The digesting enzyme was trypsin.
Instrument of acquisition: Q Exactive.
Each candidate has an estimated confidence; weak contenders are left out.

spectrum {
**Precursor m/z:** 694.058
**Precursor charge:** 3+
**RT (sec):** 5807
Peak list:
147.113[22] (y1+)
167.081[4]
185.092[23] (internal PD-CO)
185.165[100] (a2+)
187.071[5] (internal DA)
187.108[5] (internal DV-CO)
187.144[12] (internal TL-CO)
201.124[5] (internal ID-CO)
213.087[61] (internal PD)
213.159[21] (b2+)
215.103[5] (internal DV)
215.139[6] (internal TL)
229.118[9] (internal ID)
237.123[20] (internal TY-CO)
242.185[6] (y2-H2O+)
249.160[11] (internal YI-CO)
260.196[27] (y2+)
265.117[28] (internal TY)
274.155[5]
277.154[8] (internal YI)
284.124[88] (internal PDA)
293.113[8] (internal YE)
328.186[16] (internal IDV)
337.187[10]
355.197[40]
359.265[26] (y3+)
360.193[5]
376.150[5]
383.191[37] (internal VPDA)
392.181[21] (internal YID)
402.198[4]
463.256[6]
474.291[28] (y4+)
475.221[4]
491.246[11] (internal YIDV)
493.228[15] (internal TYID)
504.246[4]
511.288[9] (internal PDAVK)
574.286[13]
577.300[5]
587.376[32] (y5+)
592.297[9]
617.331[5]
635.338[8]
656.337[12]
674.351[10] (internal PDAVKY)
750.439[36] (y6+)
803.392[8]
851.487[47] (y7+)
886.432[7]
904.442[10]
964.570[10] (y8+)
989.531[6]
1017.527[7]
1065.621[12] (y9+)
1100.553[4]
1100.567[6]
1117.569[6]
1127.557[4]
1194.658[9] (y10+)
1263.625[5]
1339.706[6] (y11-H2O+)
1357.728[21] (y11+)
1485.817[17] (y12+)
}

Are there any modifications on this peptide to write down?
Nope.

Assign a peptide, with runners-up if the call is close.
LVPDAVKYETLTYIDVLK
Conf.: 0.99
Other possibilities: none in contention

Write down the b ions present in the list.
b2.

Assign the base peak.
That peak, m/z 185.165, is a2+: the first 2 residues (LV), charge 1+, minus CO.

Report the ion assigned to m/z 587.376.
The peak at m/z 587.376 is y5+: the last 5 residues (IDVLK), charge 1+.